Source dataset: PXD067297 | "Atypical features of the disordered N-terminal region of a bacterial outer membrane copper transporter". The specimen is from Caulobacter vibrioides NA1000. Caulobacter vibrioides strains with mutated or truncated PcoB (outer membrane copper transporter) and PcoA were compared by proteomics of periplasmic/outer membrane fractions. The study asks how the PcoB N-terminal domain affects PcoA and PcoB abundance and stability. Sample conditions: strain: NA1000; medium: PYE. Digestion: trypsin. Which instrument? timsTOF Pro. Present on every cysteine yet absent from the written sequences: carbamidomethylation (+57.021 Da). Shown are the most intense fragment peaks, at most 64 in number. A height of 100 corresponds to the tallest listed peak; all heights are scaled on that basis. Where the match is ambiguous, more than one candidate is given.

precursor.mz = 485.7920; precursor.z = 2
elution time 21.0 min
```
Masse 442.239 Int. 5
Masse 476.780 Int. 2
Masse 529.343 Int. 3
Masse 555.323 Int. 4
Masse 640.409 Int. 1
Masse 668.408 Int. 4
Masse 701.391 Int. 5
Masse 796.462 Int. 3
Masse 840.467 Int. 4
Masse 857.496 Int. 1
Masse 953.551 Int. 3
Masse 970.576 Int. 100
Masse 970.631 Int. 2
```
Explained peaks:
| m/z | ion |
|---|---|
| 442.24 | b4 |
| 476.78 | parent-H2O(2+) |
| 529.34 | y4 |
| 555.32 | b5 |
| 640.41 | a6 |
| 668.41 | b6 |
| 701.39 | y6 |
| 796.46 | b7 |
| 840.47 | y7-NH3 |
| 857.50 | y7 |
| 970.58 | parent |
Likeliest peptide: IRGDILQR - near certain
Modifications: none; Monoisotopic mass: 969.5720 Da; Precursor error: -2.6 ppm; Explained intensity: 96%; Bonds covered: 6 of 7; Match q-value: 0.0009; Protein match: Large ribosomal subunit protein uL4 (rplD, B8H4D5); Position in protein: 28-35; Protein's organism: Caulobacter vibrioides; Observed mass: 969.569 Da; Cleavage: one end was not made by the enzyme; Order not shown by the fragments: G3-D4